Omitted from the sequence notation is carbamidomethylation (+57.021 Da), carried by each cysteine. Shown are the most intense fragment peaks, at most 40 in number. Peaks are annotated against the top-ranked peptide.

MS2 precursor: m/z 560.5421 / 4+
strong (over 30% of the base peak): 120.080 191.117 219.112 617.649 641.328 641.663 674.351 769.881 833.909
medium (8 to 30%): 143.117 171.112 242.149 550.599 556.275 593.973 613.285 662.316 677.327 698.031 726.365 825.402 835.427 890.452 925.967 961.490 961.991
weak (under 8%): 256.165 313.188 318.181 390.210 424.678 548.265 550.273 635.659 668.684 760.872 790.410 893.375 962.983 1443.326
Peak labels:
| m/z | ion |
|---|---|
| 390.210 | y3 |
| 548.265 | y8^2+ |
| 662.316 | y10^2+ |
| 726.365 | y11^2+ |
| 769.881 | y12^2+ |
| 833.909 | y13^2+ |
| 556.275 | y13^3+ |
| 890.452 | y14^2+ |
| 593.973 | y14^3+ |
| 925.967 | y15^2+ |
| 617.649 | y15^3+ |
| 961.490 | y16^2+ |
| 641.328 | y16^3+ |
| 674.351 | y17^3+ |
| 698.031 | y18^3+ |
| 219.112 | b2 |
| 318.181 | b3 |
| 760.872 | y12-18^2+ |
| 825.402 | y13-17^2+ |
| 191.117 | a2 |
| 143.117 | internal-AV-28 |
| 171.112 | internal-AV |
| 242.149 | internal-LQ |
| 256.165 | internal-AAL |
| 313.188 | internal-ALQ |
| 120.080 | Imm-F |
| 641.663 | y16^3+ 13C |
| 961.991 | y16^2+ 13C |
Top candidate: FAVAALQSKVEQYERETNR [0.99]
Elemental formula: C97H155N29O32
Mass error: +0.0 ppm
Share of listed intensity explained: 91%
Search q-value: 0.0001
Species: Homo sapiens

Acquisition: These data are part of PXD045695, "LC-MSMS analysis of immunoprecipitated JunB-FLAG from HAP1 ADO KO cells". The sample under study is from Homo sapiens. Sample details: strain: HAP1; material: cells; genotype: ADO knockout, transfected with JUNB-FLAG plasmid; health: chronic myelogenous leukemia derived cell line; treatment: non-targeting control siRNA; dose: 25 nM siRNA; medium: IMDM; extract: JUNB-FLAG immunoprecipitation (Flag-Trap), Arg-C digest. The instrument was Orbitrap Eclipse, and the fragmentation method was HCD.